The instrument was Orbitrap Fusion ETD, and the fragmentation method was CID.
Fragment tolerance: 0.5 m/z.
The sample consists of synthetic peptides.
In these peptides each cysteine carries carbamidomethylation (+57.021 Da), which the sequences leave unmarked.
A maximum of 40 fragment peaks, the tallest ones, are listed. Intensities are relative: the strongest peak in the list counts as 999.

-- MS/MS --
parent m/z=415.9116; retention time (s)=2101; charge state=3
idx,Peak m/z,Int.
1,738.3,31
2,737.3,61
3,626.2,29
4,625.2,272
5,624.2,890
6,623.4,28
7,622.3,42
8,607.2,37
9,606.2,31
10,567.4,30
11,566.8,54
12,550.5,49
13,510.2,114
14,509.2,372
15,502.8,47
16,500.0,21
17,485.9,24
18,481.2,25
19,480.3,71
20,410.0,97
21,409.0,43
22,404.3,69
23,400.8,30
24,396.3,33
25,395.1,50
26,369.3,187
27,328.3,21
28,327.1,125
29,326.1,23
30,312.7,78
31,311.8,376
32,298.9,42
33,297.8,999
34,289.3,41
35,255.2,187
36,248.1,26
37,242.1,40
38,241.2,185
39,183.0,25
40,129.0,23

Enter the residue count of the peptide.
Length: 11 residues.

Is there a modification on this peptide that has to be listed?
No modification to report.

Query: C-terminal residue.
Lysine [K].

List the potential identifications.
IKGLPIDNFTK
Chance of being right: 0.98
Runners-up: none found

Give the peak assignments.
| m/z | ion |
|---|---|
| 624.2 | y5 |
| 311.8 | b6++ |
| 509.2 | y4 or b5 |
| 625.2 | y5 M+1 |
| 255.2 | b5++ or y4++ |
| 369.3 | y6++ or b7++ |
| 410.0 | precursor-H2O+++ |
| 566.8 | y10++ |
| 550.5 | b10++ |
| 502.8 | y9++ |
| 622.3 | b6 |
| 607.2 | y5-NH3 |
| 606.2 | y5-H2O |
| 248.1 | y2 |
| 129.0 | y1-H2O |